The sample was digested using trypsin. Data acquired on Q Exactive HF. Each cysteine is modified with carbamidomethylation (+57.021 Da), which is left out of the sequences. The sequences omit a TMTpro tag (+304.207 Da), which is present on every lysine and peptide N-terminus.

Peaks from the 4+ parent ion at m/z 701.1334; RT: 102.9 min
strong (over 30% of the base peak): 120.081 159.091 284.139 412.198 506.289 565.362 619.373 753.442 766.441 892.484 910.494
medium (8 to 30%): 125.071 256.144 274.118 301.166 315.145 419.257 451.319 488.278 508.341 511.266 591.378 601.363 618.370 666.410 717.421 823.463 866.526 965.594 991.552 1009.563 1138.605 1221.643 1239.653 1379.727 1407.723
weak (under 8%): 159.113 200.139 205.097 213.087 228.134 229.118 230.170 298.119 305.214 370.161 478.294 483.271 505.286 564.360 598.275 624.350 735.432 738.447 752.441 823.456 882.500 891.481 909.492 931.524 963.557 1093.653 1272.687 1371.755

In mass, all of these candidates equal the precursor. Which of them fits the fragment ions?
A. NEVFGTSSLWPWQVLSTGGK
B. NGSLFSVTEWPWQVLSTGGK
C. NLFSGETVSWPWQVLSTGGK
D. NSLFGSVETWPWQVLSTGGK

Candidate D.

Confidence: 99%
Peak assignments:
b3: 619.373
F immonium: 120.081
int. PWQ: 412.198
y3: 565.362
W immonium: 159.091
b6-H2O: 892.484
b2: 506.289
y5: 753.442
int. WP: 284.139
b4: 766.441
b6: 910.494
y2: 508.341
y4: 666.410
b5: 823.463
y6: 866.526
int. WP-CO: 256.144
int. PWQV: 511.266
a3: 591.378
b9-H2O: 1221.643
y1: 451.319
b10-H2O: 1407.723
b1: 419.257
b8: 1138.605
b7: 1009.563
b9: 1239.653
b7-H2O: 991.552
int. WQ: 315.145
y7: 965.594
b3-H2O: 601.363
b2-H2O: 488.278
a6: 882.500
tag ion: 305.214
a4: 738.447
y12-H2O^2: 823.456
a2: 478.294
int. PWQVL: 624.350
int. VE: 229.118
int. FG: 205.097
y5-H2O: 735.432
int. QV: 228.134
int. QV-CO: 200.139
y8: 1093.653
int. WPWQ: 598.275